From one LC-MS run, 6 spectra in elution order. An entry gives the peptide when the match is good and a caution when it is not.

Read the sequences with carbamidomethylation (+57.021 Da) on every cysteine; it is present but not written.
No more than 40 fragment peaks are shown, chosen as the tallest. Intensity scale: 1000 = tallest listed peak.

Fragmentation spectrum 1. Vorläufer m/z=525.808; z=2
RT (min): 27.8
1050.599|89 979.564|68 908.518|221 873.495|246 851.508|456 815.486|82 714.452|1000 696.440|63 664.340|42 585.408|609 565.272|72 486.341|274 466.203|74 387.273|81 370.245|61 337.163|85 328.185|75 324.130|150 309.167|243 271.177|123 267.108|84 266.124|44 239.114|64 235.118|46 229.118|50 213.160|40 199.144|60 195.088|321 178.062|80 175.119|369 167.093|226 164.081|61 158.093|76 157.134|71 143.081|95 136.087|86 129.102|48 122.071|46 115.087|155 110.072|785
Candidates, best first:
- AAGHEVVVLR 99%
Ions assigned:
110.07: H immonium
115.09: a2
143.08: b2
158.09: y1-NH3
167.09: int(GH-CO)
175.12: y1
195.09: int(GH)
199.14: int(VV)
213.16: int(VL)
229.12: int(EV)
239.11: int(HE-CO)
266.12: int(AGH)
267.11: int(HE)
271.18: y2-NH3
309.17: a4
324.13: int(GHE)
328.19: int(EVV)
337.16: b4
370.25: y3-NH3
387.27: y3
466.20: b5
486.34: y4
565.27: b6
585.41: y5
664.34: b7
696.44: y6-H2O
714.45: y6
851.51: y7
908.52: y8
979.56: y9
1050.60: precursor

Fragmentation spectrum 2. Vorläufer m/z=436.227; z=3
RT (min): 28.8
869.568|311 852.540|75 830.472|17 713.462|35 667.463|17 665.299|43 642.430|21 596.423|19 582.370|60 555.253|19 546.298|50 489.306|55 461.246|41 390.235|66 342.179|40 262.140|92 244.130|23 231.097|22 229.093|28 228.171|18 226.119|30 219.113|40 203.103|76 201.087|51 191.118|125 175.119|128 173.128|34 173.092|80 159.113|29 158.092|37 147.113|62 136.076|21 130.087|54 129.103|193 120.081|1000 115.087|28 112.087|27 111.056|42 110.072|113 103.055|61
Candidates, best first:
- FAEENNLVKDK 99%
Ions assigned:
120.08: F immonium
129.10: y1-H2O
130.09: y1-NH3
147.11: y1
173.09: int(AE-CO)
191.12: a2
201.09: int(AE)
219.11: b2
228.17: int(VK)
229.09: int(NN)
244.13: y2-H2O
262.14: y2
342.18: int(NNL)
390.24: y3
489.31: y4
830.47: y7

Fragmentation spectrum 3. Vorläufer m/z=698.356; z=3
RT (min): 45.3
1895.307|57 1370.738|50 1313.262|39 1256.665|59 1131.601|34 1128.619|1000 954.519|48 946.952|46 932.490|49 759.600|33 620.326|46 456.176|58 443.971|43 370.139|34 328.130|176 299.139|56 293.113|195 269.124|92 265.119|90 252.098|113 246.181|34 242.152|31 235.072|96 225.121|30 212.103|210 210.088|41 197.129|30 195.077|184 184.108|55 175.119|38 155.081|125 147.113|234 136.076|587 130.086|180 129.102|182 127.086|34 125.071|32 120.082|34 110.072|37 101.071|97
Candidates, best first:
- NPGYYELQPVSRPAGMSVK 90%
Ions assigned:
101.07: Q immonium
127.09: int(PG-CO)
129.10: y1-H2O
130.09: y1-NH3
136.08: Y immonium
147.11: y1
155.08: int(PG)
184.11: a2
195.08: b2-NH3
197.13: int(PV)
212.10: b2
242.15: int(LQ)
246.18: y2
252.10: b3-NH3
265.12: int(YE-CO)
269.12: b3
293.11: int(YE)
456.18: int(YYE)
620.33: y12-NH3 2+
932.49: y9
1128.62: y11
1256.67: y12

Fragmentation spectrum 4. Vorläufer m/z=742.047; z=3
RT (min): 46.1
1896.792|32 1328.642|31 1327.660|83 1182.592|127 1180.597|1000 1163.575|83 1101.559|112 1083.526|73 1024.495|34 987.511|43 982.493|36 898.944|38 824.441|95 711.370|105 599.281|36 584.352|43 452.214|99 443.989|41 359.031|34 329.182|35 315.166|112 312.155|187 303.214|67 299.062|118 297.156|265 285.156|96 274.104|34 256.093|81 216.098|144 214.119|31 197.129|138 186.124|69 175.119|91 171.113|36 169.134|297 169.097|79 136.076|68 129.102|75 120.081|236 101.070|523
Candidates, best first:
- VSQLPVDGTFPTGTTQYEKR 90%
Ions assigned:
101.07: Q immonium
120.08: F immonium
136.08: Y immonium
169.10: b2-H2O
169.13: int(PV-CO)
175.12: y1
197.13: int(PV)
216.10: int(SQ)
256.09: int(DGT-H2O)
274.10: int(DGT)
297.16: b3-H2O
303.21: y2
312.16: int(PVD)
315.17: b3
329.18: int(SQL)
898.94: y16 2+
982.49: y8
1163.58: y10-NH3
1180.60: y10
1327.66: y11
Looks chimeric with: IGNVNYLGSGTYVK, 2+, precursor 742.89. Ions: b2 171.11, b3 285.16, y7 711.37, y9 987.51, y10 1101.56

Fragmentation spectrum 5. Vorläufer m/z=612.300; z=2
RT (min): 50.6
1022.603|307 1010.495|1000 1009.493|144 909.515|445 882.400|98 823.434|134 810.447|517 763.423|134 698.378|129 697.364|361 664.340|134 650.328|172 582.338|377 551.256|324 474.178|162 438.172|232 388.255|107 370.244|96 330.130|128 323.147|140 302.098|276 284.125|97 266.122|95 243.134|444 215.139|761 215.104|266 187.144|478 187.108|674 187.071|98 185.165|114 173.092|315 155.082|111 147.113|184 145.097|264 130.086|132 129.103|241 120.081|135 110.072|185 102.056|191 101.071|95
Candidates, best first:
- DVADASEFITR 60%
Ions assigned:
102.06: E immonium
120.08: F immonium
187.11: a2
215.10: b2
823.43: y7
1009.49: y9

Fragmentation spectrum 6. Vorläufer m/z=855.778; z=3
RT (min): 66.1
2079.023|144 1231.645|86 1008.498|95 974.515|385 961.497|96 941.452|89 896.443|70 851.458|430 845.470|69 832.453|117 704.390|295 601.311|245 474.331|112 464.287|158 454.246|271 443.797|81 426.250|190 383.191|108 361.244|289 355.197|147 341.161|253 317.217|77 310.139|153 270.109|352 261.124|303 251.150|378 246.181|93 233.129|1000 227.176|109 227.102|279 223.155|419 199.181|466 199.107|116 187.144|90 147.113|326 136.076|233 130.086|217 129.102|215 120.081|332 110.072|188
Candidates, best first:
- ILPYPGDISKDEVIEGM[Oxidation]IDFAVK 90%
Ions assigned:
120.08: F immonium
129.10: y1-H2O
130.09: y1-NH3
136.08: Y immonium
147.11: y1
199.18: a2
227.18: b2
246.18: y2
270.11: int(PGD)
317.22: y3
383.19: int(PGDI)
464.29: y4
832.45: y8-CH4SO
851.46: b8-H2O
896.44: y8
961.50: y9-CH4SO
2079.02: y19
Looks chimeric with: HIPWGIFPETSAGSIEDQQITLK, 3+, precursor 856.44. Ions: b2 251.15, y3 361.24, y4 474.33, b6 704.39, y7 845.47, y8 974.52, y11 1231.65

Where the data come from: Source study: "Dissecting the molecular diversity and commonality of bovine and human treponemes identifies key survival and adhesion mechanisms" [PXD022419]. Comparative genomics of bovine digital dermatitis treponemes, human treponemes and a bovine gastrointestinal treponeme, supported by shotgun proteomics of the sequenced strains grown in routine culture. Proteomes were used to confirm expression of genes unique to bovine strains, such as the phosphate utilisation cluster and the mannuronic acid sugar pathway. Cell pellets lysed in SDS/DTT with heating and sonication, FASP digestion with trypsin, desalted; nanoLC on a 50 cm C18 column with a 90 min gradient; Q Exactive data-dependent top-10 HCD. Conditions of this sample: material: cell pellet. The proteins were cleaved with trypsin. The measurements were made on Q Exactive.